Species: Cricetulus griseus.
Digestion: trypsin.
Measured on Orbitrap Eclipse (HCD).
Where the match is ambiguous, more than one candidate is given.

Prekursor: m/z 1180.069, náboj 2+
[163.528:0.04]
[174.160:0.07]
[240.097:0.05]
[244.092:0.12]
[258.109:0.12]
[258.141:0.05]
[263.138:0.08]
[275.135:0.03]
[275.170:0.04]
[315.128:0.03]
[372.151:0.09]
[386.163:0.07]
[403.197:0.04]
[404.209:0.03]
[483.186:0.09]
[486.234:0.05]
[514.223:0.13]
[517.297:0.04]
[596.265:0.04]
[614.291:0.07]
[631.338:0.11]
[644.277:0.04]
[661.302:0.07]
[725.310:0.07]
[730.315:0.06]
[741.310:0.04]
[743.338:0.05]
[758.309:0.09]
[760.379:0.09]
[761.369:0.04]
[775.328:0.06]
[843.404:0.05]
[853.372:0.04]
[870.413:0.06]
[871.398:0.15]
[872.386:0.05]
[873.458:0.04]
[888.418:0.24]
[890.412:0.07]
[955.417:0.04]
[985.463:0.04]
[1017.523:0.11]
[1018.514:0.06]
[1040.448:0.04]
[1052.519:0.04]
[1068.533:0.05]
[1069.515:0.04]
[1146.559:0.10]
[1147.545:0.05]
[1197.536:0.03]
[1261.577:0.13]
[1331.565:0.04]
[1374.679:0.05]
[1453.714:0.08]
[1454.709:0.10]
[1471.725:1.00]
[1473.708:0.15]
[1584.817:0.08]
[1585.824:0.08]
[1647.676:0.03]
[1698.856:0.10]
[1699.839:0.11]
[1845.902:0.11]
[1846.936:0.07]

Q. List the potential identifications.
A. AADQQFNLPIDEGSLENLEQK
Certainty: firm, 99%

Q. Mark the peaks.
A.
mz,ion
240.097,b3-H2O
244.092,internal DQ
258.109,b3
258.141,y2-NH3
275.170,y2
315.128,internal ADQ
372.151,internal DQQ
386.163,b4
404.209,y3
514.223,b5
517.297,y4
631.338,y5
644.277,b6-NH3
661.302,b6
758.309,b7-NH3
760.379,y6
775.328,b7
870.413,b8-H2O
871.398,b8-NH3
873.458,y7
888.418,b8
985.463,b9
1017.523,y9
1146.559,y10
1261.577,y11
1374.679,y12
1453.714,y13-H2O
1454.709,y13-NH3
1471.725,y13
1584.817,y14
1585.824,y14 13C
1698.856,y15
1845.902,y16